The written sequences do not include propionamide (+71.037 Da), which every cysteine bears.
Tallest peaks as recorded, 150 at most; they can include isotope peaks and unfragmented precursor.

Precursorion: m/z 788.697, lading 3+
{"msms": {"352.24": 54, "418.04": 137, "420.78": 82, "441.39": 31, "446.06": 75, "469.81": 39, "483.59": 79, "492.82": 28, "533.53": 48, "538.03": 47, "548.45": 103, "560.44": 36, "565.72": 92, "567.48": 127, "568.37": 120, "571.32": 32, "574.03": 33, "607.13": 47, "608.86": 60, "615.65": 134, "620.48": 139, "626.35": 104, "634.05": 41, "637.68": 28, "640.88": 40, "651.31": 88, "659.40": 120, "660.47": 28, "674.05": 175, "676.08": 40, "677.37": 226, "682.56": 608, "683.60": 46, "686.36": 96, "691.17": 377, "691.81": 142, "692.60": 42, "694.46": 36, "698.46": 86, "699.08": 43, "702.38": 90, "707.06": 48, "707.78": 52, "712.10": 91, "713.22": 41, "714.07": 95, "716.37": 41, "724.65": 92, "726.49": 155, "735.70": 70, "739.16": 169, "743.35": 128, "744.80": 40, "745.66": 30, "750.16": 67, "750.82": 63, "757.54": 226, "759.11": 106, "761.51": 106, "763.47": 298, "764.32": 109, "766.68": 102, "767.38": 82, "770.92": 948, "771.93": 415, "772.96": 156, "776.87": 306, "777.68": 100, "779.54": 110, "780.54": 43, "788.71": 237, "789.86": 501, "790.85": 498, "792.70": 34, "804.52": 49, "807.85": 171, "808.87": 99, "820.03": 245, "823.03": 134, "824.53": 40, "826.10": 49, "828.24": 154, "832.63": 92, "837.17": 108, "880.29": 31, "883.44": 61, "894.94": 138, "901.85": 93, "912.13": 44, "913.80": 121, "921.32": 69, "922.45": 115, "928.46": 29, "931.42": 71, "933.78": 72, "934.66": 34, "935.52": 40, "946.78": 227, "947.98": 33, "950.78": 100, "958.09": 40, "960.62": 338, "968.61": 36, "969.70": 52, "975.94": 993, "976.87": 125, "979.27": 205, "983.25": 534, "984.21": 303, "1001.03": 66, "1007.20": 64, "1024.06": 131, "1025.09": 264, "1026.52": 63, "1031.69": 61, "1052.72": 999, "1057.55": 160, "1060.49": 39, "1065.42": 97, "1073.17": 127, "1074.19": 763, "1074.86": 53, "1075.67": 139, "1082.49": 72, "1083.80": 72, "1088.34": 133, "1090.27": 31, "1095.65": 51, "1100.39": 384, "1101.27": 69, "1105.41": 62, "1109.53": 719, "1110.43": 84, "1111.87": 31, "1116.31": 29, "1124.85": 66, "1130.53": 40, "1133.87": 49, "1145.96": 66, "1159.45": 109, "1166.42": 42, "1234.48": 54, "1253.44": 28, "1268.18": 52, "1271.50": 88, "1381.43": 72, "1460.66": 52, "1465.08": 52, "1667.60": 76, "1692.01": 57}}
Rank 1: TVSNMKDLEDTFYEDMQVAK
Match probability: 99%
PTMs: none; Share of listed intensity explained: 23%; Bond coverage: 10 of 19; Protein's organism: Eubacterium maltosivorans; Measured neutral mass: 2363.069 Da
Annotated peaks:
ion	m/z
y9(2+)	565.72
b10(2+)	567.48
y11(2+) or y6-17	674.05
y6	691.17
b7-17	759.11
y7	820.03
b14-18(2+)	828.24
b14(2+)	837.17
b15(2+)	894.94
b16(2+)	960.62
y8	983.25
y8 isotope	984.21
b18(2+)	1074.19
y18(2+)	1082.49
b19-18(2+)	1100.39
b19(2+)	1109.53
b11	1234.48
b12	1381.43

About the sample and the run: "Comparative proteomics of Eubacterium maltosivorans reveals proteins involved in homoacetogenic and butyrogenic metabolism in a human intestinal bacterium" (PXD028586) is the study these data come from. Source species: Eubacterium maltosivorans. Sample conditions: material: cells; time: late exponential phase. For digestion, trypsin was used. How were the spectra acquired? On LTQ Orbitrap, using CID. Expect fragment mass errors of up to 0.5 m/z.